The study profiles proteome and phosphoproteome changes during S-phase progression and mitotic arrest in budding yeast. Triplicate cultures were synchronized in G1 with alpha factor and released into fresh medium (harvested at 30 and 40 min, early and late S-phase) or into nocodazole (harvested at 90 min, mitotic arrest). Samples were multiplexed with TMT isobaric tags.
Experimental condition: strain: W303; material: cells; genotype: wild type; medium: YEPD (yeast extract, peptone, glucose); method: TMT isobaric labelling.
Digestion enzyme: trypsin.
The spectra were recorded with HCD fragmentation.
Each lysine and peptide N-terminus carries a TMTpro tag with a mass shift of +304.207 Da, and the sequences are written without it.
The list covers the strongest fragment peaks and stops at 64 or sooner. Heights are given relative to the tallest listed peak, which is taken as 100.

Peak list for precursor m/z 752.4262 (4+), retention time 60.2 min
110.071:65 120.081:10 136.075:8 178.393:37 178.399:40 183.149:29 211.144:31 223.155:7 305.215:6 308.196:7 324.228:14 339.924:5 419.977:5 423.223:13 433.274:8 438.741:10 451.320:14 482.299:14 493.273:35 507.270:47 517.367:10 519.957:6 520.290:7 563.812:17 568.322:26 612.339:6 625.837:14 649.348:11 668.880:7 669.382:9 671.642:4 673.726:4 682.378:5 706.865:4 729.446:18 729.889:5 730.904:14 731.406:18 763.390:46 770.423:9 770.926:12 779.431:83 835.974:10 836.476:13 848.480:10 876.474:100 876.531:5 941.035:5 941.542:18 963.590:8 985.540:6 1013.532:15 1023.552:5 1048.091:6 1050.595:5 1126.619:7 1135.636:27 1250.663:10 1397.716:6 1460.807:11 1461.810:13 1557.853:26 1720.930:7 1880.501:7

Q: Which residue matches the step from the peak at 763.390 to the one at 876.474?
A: Here the gap is 113.084, a match for leucine or isoleucine (L/I) with its residue mass of 113.084.

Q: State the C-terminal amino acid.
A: Lysine, i.e. K.

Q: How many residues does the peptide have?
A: 21 residues.

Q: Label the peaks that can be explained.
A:
* 110.071 = immonium H
* 183.149 = LP-CO internal
* 211.144 = LP internal
* 305.215 = whole tag
* 308.196 = LPP internal
* 324.228 = LPI internal
* 423.223 = PPLN(deam) internal
* 433.274 = b1
* 451.320 = y1
* 482.299 = y5²⁺
* 507.270 = b6²⁺
* 519.957 = y11³⁺
* 520.290 = y11³⁺ isotope
* 563.812 = b7²⁺
* 568.322 = y7²⁺
* 612.339 = b8²⁺
* 625.837 = y8²⁺
* 649.348 = b3
* 668.880 = b9²⁺
* 669.382 = b9²⁺ isotope
* 682.378 = y9²⁺
* 730.904 = y10²⁺
* 731.406 = y10²⁺ isotope
* 763.390 = b4
* 770.423 = y11-H2O²⁺
* 770.926 = y11-H2O²⁺ isotope
* 779.431 = y11²⁺
* 835.974 = y12²⁺
* 836.476 = y12²⁺ isotope
* 848.480 = a5
* 876.474 = b5
* 941.035 = y14²⁺
* 963.590 = y5
* 985.540 = a6
* 1013.532 = b6
* 1126.619 = b7
* 1135.636 = y7
* 1250.663 = y8
* 1460.807 = y10
* 1461.810 = y10 isotope
* 1557.853 = y11

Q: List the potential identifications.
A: QTDNLHLPILPPLN(deam)GDNELRK, probability 0.99

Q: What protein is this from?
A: Serine/threonine-protein kinase GIN4 (GIN4, Q12263), residues 907 to 927.

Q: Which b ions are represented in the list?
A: b1, b3, b4, b5, b6, b7, b8 and b9.